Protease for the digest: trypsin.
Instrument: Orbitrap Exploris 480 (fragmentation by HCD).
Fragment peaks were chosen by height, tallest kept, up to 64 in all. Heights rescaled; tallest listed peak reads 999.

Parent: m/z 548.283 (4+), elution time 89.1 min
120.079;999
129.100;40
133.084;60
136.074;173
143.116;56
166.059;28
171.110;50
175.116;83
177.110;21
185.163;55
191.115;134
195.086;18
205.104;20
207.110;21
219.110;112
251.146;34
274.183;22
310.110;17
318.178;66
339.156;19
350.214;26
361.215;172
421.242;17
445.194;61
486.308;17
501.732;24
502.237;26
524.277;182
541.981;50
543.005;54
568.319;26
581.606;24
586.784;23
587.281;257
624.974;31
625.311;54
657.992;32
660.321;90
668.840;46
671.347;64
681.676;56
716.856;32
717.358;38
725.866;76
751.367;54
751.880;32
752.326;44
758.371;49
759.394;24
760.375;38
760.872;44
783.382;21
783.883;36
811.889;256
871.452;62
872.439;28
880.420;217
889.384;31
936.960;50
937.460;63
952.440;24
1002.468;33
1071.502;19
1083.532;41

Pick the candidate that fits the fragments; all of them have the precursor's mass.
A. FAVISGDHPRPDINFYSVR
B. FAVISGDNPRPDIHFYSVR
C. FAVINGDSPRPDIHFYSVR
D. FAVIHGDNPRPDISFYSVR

Answer: D

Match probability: 0.99
Peak assignments: 120.079 = immonium F, 136.074 = immonium Y, 143.116 = internal-AV-CO, 171.110 = internal-AV, 175.116 = y1, 191.115 = a2, 195.086 = internal-HG, 219.110 = b2, 251.146 = internal-IH, 274.183 = y2, 310.110 = internal-HGD, 318.178 = b3, 350.214 = internal-VIH, 361.215 = y3, 524.277 = y4, 568.319 = b5, 587.281 = y15+++, 624.974 = y16+++, 625.311 = y16+++ iso1, 657.992 = y17+++, 660.321 = b12++, 668.840 = y11++, 671.347 = y5, 681.676 = y18+++, 716.856 = b13++, 717.358 = y12-NH3++, 725.866 = y12++, 751.367 = b14-H2O++, 758.371 = y6, 760.375 = b14++, 760.872 = b14++ iso1, 783.382 = y13++, 783.883 = y13++ iso1, 811.889 = y14++, 871.452 = y7, 880.420 = y15++, 936.960 = y16++, 937.460 = y16++ iso1, 1083.532 = y9